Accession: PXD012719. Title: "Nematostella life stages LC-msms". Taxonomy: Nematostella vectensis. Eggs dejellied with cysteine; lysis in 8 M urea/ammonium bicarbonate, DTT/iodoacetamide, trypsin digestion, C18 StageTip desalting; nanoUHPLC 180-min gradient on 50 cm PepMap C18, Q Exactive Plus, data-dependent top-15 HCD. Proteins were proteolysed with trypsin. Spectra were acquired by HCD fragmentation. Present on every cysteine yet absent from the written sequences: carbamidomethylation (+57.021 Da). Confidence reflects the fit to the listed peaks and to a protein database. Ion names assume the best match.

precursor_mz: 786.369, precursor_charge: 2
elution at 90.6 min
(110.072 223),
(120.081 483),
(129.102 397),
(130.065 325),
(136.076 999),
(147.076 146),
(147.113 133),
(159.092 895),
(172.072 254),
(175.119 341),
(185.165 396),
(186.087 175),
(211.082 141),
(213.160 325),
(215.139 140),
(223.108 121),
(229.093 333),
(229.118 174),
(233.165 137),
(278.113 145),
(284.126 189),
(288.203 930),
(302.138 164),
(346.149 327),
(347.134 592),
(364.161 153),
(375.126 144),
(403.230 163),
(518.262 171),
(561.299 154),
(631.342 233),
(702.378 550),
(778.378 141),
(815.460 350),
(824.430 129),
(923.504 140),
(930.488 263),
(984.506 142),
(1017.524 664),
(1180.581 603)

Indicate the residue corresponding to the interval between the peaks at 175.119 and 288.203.
A residue mass of 113.084, that of leucine or isoleucine (L/I), matches the observed gap of 113.084.

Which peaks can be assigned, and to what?
175.12 [y1], 288.20 [y2], 403.23 [y3], 518.26 [y4], 631.34 [y5], 702.38 [y6], 815.46 [y7], 930.49 [y8], 1017.52 [y9], 1180.58 [y10], 172.07 [b2], 229.09 [b3], 211.08 [b3-H2O], 375.13 [b4-NH3], 229.12 [DI internal], 136.08 [Y immonium]

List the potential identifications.
GNGYYSDIAIDDIR [0.99]

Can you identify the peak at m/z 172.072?
The signal at m/z 172.072 is annotated b2: the first 2 residues (GN), charge 1+.

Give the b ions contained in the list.
b2 and b3.

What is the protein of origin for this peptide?
MAM domain-containing protein (NEMVEDRAFT_v1g199073, A7RM00), residues 717 to 730.